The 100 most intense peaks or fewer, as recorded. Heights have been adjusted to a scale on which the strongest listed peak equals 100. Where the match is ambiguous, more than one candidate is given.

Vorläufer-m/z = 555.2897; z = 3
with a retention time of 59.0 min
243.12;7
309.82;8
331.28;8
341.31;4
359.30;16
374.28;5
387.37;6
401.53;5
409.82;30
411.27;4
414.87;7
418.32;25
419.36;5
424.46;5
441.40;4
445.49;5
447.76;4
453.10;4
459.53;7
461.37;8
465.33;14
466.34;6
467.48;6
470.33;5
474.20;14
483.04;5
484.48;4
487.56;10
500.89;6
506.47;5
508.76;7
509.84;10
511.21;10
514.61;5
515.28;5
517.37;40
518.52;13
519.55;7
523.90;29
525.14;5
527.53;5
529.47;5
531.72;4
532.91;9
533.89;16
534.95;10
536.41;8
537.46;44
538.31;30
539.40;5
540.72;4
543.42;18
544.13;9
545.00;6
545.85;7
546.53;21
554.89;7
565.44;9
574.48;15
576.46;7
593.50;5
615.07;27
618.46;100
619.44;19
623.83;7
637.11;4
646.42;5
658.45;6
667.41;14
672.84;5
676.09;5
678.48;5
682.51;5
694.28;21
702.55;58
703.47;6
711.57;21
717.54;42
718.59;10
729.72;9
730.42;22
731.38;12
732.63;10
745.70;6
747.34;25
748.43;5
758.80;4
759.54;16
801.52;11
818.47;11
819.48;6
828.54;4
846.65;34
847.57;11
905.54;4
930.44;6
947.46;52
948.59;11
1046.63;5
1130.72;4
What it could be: {"LEAFDNGAEVTVSALK": 0.99}
Formula: C73H118N18O26
Precursor error: +0.5 ppm
Protein's organism: Butyrivibrio fibrisolvens
Neutral mass: 1662.847 Da
Stretches of unproven order: L1-E2, N6-G7, A14-L15
Peaks accounted for:
309.82: y_6^2
331.28: y_3
359.30: y_7^2
409.82: b_8^2
418.32: y_4
419.36: y_4+i
461.37: b_4
465.33: b_9-18^2
474.20: b_9^2
517.37: y_5
518.52: y_5+i
523.90: b_10^2
565.44: b_11-18^2
574.48: b_11^2
576.46: b_5
615.07: b_12-18^2
618.46: y_6
619.44: y_6+i
623.83: b_12^2
676.09: y_13^2
702.55: y_14-18^2 or b_14^2
711.57: y_14^2
717.54: y_7
718.59: y_7+i
730.42: b_7-17
731.38: b_7-17+i
747.34: b_7
748.43: b_7+i
759.54: b_15^2
818.47: b_8
819.48: b_8+i
846.65: y_8
847.57: y_8+i
947.46: b_9
948.59: b_9+i
1046.63: b_10

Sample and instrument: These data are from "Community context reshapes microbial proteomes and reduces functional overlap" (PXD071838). Seven gut bacterial species were grown in YCFA medium with wheat straw fiber or fructose as single cultures, pairwise cultures and four-member consortia to test how community partners reshape each species' proteome. Cell pellets and culture supernatants were profiled by GeLC-MS/MS or fractionated shotgun proteomics. Proteolysis: trypsin. Peptide fragmentation: CID. Expect fragment mass errors of up to 0.5 m/z.